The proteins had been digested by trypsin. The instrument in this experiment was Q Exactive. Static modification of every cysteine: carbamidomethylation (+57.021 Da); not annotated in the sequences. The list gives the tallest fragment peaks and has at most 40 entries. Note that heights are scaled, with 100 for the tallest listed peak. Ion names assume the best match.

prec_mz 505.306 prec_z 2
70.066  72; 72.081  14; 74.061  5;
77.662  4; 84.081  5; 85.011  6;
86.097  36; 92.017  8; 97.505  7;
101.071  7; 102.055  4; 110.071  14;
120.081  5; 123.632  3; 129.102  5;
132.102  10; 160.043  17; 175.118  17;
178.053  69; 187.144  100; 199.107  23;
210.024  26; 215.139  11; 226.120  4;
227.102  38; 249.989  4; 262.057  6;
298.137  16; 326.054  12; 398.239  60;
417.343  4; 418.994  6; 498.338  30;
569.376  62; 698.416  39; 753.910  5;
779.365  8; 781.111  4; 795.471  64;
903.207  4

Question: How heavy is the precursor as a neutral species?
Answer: Take the m/z, subtract 1.00728, multiply what remains by 2, and you get 1008.597 Da.

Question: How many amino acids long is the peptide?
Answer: Its length is 9 residues.

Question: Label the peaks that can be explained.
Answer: 175.118 (y1 +R), 498.338 (y4 +PLI), 569.376 (y5 +A), 698.416 (y6 +E), 795.471 (y7 +P), 398.239 (y7++), 215.139 (b2 +TL), 74.061 (a1), 187.144 (a2), 199.107 (internal-PE-CO), 227.102 (internal-PE), 298.137 (internal-PEA), 70.066 (immonium P), 86.097 (immonium L/I), 102.055 (immonium E)

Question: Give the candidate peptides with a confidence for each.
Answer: TLPEAPLIR
Posterior probability: 99%